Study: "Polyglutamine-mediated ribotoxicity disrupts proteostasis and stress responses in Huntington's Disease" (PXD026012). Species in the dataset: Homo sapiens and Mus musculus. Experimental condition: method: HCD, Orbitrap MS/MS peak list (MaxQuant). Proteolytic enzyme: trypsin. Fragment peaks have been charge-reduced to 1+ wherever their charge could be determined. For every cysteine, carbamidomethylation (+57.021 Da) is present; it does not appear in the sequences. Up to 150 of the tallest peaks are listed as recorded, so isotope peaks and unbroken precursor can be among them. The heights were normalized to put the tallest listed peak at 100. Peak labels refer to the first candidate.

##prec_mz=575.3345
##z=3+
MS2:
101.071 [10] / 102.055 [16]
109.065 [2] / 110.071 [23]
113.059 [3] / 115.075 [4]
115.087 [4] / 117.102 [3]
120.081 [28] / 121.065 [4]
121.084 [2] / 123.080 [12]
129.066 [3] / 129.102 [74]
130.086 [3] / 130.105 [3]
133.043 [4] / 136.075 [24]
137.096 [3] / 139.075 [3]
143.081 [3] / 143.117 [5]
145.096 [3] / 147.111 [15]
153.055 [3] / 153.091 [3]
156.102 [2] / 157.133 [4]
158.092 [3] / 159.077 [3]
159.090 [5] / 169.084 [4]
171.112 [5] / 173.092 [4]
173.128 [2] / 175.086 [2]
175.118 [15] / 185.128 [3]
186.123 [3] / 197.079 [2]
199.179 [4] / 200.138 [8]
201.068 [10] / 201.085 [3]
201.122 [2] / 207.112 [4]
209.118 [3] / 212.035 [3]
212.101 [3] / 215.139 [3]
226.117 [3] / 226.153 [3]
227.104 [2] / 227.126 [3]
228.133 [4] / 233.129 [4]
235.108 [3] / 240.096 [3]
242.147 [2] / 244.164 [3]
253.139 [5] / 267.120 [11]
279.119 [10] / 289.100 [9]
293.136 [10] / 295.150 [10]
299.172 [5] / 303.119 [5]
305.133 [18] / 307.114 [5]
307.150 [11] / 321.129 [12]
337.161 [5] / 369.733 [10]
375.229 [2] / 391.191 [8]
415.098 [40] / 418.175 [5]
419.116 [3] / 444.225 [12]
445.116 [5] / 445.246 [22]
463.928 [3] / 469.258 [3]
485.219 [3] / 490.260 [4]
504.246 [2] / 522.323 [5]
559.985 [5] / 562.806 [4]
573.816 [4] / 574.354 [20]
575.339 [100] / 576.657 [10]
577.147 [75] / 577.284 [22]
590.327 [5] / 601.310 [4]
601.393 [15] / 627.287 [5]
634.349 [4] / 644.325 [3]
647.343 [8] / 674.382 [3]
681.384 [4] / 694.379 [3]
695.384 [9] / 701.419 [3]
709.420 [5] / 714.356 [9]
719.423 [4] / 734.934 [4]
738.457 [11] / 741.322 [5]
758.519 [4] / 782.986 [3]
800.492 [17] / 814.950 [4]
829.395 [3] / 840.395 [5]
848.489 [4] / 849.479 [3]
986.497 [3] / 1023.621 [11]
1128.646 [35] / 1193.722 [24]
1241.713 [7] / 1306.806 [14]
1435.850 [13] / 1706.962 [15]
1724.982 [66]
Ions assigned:
immonium E	102.055
immonium H	110.071
a1	133.043
y1-NH3	158.092
y1	175.118
y5++	369.733
b3	418.175
y4	601.393
y12-H2O++	709.420
y5	738.457
y8	1023.621
y10	1193.722
y11	1306.806
y12	1435.850
Best match: CKELGITALHIK(+72.02)LR
ID confidence: uncertain
Neutral mass: 1722.982 Da